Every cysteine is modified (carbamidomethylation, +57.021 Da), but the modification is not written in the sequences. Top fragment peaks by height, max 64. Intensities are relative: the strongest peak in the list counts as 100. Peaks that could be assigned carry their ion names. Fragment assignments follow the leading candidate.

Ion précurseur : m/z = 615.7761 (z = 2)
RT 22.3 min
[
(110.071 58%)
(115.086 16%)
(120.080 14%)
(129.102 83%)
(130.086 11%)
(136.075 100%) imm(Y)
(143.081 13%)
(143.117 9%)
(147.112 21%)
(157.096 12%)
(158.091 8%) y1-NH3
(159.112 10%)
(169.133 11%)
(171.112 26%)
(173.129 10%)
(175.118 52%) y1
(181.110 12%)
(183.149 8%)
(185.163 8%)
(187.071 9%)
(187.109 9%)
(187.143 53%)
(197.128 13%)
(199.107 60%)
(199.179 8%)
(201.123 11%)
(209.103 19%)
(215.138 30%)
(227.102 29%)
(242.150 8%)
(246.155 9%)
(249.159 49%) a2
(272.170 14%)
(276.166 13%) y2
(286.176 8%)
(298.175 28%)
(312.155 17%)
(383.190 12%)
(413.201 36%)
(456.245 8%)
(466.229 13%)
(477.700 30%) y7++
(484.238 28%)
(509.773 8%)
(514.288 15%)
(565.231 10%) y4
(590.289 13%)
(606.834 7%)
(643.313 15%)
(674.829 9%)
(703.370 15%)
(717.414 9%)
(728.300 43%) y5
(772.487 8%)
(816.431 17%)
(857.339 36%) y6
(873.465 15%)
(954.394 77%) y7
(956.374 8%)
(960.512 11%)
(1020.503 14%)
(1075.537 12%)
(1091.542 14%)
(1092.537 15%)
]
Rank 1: YLPEYCETR, probability 0.99
Molecular formula: C54H79N13O18S | Monoisotopic mass: 1229.5387 Da | Error: -0.8 ppm | Bonds covered: 6 of 8 | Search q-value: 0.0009 | Observed mass: 1229.538 Da | Stretches of unproven order: Y1-L2, C6-E7

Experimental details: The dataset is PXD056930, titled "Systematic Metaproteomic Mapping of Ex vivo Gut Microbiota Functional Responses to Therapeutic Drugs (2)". Ex vivo fecal microbiota cultured with drugs; proteins trypsin-digested; label-free nanoLC-MS/MS on C18 tip column, 1 h gradient, Orbitrap Exploris 480, DDA top-15 HCD. Recorded for this sample: organism: human gut metagenome; material: feces (ex vivo cultured gut microbiota). The protein sample was treated with trypsin for digestion. For these measurements the instrument was Orbitrap Exploris 480 and fragmentation was done by HCD.